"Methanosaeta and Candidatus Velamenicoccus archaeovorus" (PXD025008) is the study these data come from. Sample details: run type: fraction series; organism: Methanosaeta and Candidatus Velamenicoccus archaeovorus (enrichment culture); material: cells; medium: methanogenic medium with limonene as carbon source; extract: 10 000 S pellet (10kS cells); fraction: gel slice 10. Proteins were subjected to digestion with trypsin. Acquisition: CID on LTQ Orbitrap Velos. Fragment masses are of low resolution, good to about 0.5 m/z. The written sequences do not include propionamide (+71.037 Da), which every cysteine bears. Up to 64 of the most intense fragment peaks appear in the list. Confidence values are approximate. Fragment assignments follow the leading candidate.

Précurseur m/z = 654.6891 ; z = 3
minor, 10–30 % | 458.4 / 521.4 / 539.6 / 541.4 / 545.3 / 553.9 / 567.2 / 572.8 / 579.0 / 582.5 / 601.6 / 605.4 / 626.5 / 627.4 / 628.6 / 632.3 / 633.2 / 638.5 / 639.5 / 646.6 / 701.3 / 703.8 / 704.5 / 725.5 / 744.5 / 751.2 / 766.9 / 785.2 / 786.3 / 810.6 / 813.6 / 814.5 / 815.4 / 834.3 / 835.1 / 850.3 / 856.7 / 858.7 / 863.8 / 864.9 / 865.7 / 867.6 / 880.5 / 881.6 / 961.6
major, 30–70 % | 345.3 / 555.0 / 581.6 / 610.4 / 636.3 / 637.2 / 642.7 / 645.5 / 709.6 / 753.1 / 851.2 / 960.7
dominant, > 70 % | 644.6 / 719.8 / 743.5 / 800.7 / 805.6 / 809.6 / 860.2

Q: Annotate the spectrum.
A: 345.3 y3 +TPK, 458.4 y4 +L, 545.3 y5 +S, 644.6 y6 +V, 743.5 y7 +V, 856.7 y8 +L, 605.4 b5, 704.5 b6 +V, 553.9 b10^2+, 610.4 b11^2+ +L, 709.6 b13^2+ +VV, 753.1 b14^2+ +S, 809.6 b15^2+ +L, 860.2 b16^2+ +T, 626.5 y6-H2O, 725.5 y7-H2O, 601.6 y11^2+ or b11-H2O^2+, 744.5 y7 iso1

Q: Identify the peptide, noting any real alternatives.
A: SKNFQVGDTELVVSLTPK (99%)